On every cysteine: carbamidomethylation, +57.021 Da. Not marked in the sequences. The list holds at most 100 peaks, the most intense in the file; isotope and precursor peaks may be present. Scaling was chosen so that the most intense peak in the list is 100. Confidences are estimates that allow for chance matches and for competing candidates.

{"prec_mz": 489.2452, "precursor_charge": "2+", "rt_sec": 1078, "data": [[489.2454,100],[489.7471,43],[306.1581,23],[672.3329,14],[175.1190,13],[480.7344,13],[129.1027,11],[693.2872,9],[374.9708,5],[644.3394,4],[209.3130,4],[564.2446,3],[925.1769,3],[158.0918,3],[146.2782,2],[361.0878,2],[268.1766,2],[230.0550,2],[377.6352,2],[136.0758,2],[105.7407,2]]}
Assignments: 158.0918 -> y1-NH3, 175.1190 -> y1, 268.1766 -> b2-NH3, 306.1581 -> y2, 480.7344 -> precursor-NH3^2, 489.2454 -> precursor^2, 489.7471 -> precursor^2 isotope, 564.2446 -> y4, 644.3394 -> a5, 672.3329 -> b5, 693.2872 -> y5
Peptide candidates: {"KREEEMR": "99%"}
Modifications: none
Precursor error: -0.2 ppm
Cleavages seen: 4 of 6
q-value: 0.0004
Neutral mass: 976.476 Da

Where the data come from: The sample was sourced from Homo sapiens. Conditions of this sample: run type: fraction series; material: kidney cortex biopsy, pooled; fraction: gel slice 20. Digestion enzyme: trypsin. The peptides were measured on Q Exactive HF.